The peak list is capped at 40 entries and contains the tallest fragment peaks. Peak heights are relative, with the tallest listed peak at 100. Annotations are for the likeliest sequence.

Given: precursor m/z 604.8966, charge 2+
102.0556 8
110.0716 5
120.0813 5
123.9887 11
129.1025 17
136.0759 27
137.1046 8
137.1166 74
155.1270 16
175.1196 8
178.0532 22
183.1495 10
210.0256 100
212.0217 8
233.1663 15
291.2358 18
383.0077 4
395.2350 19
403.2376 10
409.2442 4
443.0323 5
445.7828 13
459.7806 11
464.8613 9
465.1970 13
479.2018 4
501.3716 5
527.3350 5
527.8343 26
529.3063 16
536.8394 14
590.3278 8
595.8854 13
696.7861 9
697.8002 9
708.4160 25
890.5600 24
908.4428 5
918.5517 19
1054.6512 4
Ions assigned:
mz,ion
155.1270,y1 +K(+8)
291.2358,y2 +K(+8)
501.3716,y4 +PI
409.2442,b3 +R(+10)LE
708.4160,b5 +YK(+8)
403.2376,b6++ +P
918.5517,b7 +I
459.7806,b7++
1054.6512,b8 +K(+8)
527.8343,b8++
137.1166,y1-H2O
890.5600,a7
595.8854,precursor-H2O++
102.0556,imm(E)
136.0759,imm(Y)
Call: R(+10)LEYK(+8)PIK(+8)K(+8) [99%]
Modified residues: a heavy SILAC label on R1, a heavy SILAC label on K5, a heavy SILAC label on K8 and a heavy SILAC label on K9 | Formula: C31[13C]24H95N5[15N]10O13 | Theoretical neutral mass: 1207.7742 Da | Precursor mass error: +3.6 ppm | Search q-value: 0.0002 | Measured neutral mass: 1207.779 Da

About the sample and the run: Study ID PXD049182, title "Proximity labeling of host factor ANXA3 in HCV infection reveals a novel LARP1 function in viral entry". Recorded for this sample: organism: Homo sapiens; hepatitis C virus; strain: Huh7.5; material: cell lysate streptavidin pull-down; extract: biotinylated proteins, streptavidin enrichment, in-gel trypsin digest. Cleavage enzyme: trypsin. Peptides were fragmented with HCD and the spectra were recorded on Q Exactive.